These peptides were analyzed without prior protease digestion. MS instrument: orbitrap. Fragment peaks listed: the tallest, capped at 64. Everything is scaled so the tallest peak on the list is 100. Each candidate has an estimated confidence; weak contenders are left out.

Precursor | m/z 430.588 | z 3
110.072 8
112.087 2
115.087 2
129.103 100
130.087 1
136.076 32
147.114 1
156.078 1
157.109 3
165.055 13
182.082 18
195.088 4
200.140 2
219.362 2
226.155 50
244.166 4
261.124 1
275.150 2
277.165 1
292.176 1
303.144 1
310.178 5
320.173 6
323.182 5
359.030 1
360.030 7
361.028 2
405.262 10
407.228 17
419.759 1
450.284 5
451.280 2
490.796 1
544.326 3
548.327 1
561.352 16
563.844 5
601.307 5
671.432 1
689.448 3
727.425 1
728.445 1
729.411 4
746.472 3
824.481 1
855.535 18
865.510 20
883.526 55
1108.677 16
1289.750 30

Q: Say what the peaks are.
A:
mz,ion
110.072,H immonium
112.087,R-17 immonium
136.076,Y immonium
182.082,y1
195.088,internal GH
226.155,internal PK
292.176,a2
303.144,b2-17
310.178,y2
320.173,b2
323.182,internal KGH
405.262,a3
407.228,y3
451.280,internal KKGH
490.796,b8^2
544.326,b4-17
561.352,b4
601.307,y5
671.432,b5-18
689.448,b5
729.411,y6
746.472,b6
855.535,a7
865.510,b7-18
883.526,b7
1108.677,b9
1289.750,parent

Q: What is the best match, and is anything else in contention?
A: RYIKKGHPKY
Match probability: 0.99